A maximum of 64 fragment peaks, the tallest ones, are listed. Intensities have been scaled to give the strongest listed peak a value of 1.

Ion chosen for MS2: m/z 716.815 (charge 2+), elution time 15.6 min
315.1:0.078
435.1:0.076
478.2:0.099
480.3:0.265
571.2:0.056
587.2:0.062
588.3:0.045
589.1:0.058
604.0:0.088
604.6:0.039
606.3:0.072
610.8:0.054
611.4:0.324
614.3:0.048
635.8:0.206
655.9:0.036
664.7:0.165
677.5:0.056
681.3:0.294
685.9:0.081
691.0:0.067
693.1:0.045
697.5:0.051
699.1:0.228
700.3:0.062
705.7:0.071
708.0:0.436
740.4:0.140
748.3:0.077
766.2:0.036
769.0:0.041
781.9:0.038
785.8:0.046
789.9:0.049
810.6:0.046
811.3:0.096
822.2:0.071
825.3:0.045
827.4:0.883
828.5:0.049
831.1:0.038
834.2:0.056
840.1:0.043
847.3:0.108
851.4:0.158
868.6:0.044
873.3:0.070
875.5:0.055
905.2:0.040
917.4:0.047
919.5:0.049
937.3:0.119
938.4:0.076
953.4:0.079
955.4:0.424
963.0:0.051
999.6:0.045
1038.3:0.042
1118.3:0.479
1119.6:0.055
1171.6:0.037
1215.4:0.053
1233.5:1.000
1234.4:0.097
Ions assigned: 480.3 -> y4 | 611.4 -> y5 +M | 740.4 -> y6 +E | 827.4 -> y7 +S | 955.4 -> y8 +Q | 1118.3 -> y9 +Y | 1233.5 -> y10 +D | 681.3 -> y11²⁺ +K | 315.1 -> b3 +AKD | 478.2 -> b4 +Y | 606.3 -> b5 +Q | 953.4 -> b8 +SEM | 1171.6 -> b10 +SM | 937.3 -> y8-H2O | 1215.4 -> y10-H2O | 708.0 -> precursor-H2O²⁺ | 828.5 -> y7 isotope | 1234.4 -> y10 isotope
Candidate: AKDYQSEMSMSR, 99%
Modified residues: none
Formula: C57H93N17O22S2
Share of listed intensity explained: 61%
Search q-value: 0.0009
Precursor neutral mass: 1431.615 Da

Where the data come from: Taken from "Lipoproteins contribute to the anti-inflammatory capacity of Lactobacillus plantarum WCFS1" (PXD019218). Taxon: Lactiplantibacillus plantarum WCFS1. Experimental condition: strain: WCFS1; material: culture supernatant proteins; medium: chemically defined medium; extract: TCA precipitation, SDS-PAGE gel slices; genotype: lgt deletion mutant; fraction: gel slice 5. Protease used: trypsin. Instrument: LTQ Orbitrap; fragmentation: CID. Low-resolution MS/MS; allow 0.5 m/z on fragment masses.